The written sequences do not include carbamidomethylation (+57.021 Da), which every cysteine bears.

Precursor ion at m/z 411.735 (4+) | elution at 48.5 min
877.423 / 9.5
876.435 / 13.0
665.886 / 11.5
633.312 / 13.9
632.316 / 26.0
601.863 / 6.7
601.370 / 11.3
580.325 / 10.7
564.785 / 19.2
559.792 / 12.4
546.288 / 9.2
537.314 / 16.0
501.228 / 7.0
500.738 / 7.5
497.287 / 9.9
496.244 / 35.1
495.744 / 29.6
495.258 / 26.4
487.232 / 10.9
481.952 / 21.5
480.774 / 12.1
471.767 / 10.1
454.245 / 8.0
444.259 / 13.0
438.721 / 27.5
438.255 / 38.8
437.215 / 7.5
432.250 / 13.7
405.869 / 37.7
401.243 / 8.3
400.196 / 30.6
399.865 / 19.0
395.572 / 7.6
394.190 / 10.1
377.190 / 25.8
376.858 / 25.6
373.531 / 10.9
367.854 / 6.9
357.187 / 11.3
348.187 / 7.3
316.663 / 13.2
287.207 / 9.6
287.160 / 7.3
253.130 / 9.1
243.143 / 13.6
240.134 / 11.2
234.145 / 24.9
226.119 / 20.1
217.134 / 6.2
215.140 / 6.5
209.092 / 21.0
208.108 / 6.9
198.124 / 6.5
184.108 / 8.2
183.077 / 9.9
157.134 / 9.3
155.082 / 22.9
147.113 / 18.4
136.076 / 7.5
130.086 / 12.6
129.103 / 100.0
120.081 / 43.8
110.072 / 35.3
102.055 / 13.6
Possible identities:
#1 EAIEKIEEEIKGKK (secure, 99%)
PTMs: none | Chemical formula: C72H126N18O25 | Intensity explained: 25% | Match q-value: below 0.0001
Identified fragments:
129.103	y1-18
481.952	y12^3
147.113	y1
537.314	y9^2
102.055	a1
444.259	y11^3
130.086	y1-17
480.774	y8^2
665.886	y11^2
601.370	y10^2
471.767	y8-18^2
183.077	b2-18
287.207	y5^2
401.243	y10^3
Further peaks fit a co-eluting peptide: NKNPFHFNSK/3 at m/z 411.54, with y2 234.145, y3 348.187, b3 357.187, b4 454.245, y4 495.258, y5 632.316, y7 876.435

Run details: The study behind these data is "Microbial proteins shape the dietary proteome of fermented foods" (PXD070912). Sample details: material: tempeh; extract: SDS lysate, S-Trap tryptic peptides. Proteins were proteolysed with trypsin. Run on Orbitrap Exploris 480, fragmented with HCD.